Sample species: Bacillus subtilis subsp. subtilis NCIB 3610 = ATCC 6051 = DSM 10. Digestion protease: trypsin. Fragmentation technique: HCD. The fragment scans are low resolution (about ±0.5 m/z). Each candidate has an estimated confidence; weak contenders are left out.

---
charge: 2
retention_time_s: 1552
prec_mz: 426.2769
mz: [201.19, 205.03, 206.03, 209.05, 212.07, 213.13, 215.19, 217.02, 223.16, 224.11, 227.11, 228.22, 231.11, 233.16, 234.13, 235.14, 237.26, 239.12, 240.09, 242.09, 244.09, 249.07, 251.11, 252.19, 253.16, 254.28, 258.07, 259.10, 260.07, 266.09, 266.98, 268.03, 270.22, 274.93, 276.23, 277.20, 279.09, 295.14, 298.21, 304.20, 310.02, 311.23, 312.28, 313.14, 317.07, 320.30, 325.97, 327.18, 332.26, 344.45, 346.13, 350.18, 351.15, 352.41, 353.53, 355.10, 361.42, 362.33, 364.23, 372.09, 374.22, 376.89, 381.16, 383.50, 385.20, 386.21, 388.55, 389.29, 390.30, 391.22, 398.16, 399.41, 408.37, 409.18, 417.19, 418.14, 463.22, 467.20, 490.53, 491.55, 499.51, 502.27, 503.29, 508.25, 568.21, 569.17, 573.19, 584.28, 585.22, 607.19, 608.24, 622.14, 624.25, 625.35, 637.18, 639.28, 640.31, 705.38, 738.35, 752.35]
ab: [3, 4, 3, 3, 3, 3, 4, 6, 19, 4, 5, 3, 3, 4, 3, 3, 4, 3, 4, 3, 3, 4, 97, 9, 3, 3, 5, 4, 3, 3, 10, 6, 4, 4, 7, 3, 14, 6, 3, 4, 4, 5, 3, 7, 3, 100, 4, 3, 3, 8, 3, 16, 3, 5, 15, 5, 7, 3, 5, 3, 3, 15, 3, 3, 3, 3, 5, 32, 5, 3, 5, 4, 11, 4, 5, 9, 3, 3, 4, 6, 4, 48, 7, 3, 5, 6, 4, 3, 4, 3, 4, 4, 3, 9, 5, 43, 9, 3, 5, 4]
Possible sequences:
1. VIHIITR [confident, 99%]
Modifications: none
Theoretical neutral mass: 850.5389 Da
Bonds covered: 5 of 6
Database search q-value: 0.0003
Protein: Uncharacterized protein YpgQ (ypgQ, P54168)
Neutral mass: 850.539 Da
Order not fixed by the main ion series: T6-R7
Fragment ions: 276.23 = y2, 389.29 = y3, 502.27 = y4, 639.28 = y5, 320.30 = y5²⁺, 376.89 = y6²⁺, 213.13 = b2, 350.18 = b3, 463.22 = b4, 418.14 = p-NH3²⁺, 351.15 = b3+i, 390.30 = y3+i, 503.29 = y4+i, 640.31 = y5+i